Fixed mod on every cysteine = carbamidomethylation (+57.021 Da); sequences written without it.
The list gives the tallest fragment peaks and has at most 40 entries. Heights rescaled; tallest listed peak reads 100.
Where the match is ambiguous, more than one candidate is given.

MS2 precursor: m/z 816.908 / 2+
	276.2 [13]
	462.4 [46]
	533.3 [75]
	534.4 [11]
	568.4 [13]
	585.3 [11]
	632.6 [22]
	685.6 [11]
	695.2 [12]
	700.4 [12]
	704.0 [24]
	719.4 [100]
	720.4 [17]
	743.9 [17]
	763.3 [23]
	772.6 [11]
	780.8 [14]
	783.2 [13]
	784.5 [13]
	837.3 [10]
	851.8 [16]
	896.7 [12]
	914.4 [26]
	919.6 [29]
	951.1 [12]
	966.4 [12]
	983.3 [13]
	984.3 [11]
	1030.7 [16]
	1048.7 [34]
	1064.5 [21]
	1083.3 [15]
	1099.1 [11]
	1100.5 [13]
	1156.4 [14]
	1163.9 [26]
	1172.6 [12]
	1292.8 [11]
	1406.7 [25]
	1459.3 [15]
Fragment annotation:
276.2 → y2
462.4 → y4
533.3 → y5
632.6 → y6
719.4 → y7
919.6 → y9
1048.7 → y10
1292.8 → y12
1406.7 → y13
704.0 → y13^2+
585.3 → b5
914.4 → b8
1100.5 → b10
568.4 → b5-NH3
534.4 → y5 M+1
720.4 → y7 M+1
Possible peptides:
- ILNEDESLSVAGETR | confident, 99%
Chemical formula: C67H113N19O28; Calculated monoisotopic mass: 1631.8002 Da; Intensity explained: 58%; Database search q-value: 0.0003; Protein: HTH-type transcriptional repressor MelR (melR, O34829); Neutral mass: 1631.801 Da

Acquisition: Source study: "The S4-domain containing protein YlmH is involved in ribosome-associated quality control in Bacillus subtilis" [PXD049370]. Species: Bacillus subtilis subsp. subtilis str. 168. Sample conditions: strain: 168; material: cells; medium: LB; extract: anti-FLAG affinity pull-down, in-gel tryptic digest. Protease for the digest: trypsin. Instrument = Q Exactive Plus. Fragment tolerance: 0.5 m/z.